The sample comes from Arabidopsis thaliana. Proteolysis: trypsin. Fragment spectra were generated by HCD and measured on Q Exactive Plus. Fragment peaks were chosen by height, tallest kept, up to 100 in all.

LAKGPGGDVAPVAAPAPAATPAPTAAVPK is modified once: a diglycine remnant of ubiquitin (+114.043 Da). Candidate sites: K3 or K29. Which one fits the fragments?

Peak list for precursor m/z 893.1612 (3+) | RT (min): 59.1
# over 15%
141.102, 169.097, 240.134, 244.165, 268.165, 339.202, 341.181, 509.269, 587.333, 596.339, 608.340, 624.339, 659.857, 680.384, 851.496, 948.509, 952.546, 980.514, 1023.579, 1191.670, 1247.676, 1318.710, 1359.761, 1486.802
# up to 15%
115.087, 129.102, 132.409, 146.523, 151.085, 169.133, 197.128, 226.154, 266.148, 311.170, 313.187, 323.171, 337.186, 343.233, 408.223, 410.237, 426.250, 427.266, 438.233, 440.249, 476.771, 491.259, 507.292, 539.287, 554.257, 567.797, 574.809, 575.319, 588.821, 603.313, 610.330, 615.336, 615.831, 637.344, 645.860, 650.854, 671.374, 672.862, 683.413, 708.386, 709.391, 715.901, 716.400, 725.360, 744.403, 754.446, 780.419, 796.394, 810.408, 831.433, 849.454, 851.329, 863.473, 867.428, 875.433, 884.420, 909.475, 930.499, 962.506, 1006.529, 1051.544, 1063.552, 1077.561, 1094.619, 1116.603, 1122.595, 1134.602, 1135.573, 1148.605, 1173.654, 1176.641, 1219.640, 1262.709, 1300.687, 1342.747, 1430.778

Looking at y13++ at 596.339, y9+ at 851.496 and y13+ at 1191.670, the match is with K3, not with K29. Localized to K3: LAK(+114.04)GPGGDVAPVAAPAPAATPAPTAAVPK.

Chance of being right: 0.99
Labelled peaks:
851.496: y9+
1191.670: y13+
596.339: y13++
1318.710: b14+
1359.761: y15+
169.097: int(AP)
244.165: y2+
980.514: b10+
240.134: int(AAP)
341.181: int(PAAT)
952.546: y10+
509.269: int(PAPAAT)
1023.579: y11+
268.165: int(VAP)
680.384: y15++
1486.802: b16+
659.857: b14++
141.102: int(AP-CO)
587.333: y13-H2O++
339.202: int(APVA)
624.339: b13++
1247.676: b13+
169.133: int(PV-CO)
197.128: int(PV)
1262.709: y14+
1176.641: b12+
408.223: int(PAPAA)
683.413: y7+
1094.619: y12+
588.821: b12++
337.186: int(APAP)
427.266: b3+
909.475: b9+
539.287: b11++
440.249: int(PTAAV)
671.374: y15-H2O++
1300.687: b14-H2O+
507.292: int(PVAAPA)
716.400: y16++ iso1
1077.561: b11+
226.154: y2-H2O+
715.901: y16++
311.170: b6-NH3++
410.237: b3-NH3+
708.386: b15++
810.408: b8+
343.233: y3+
129.102: y1-H2O+
615.831: b13-NH3++
650.854: b14-H2O++
266.148: int(PAP)
476.771: y10++
754.446: y8+
438.233: int(PAATP)
863.473: b19++
426.250: y9++
615.336: b13-H2O++
1173.654: y13-H2O+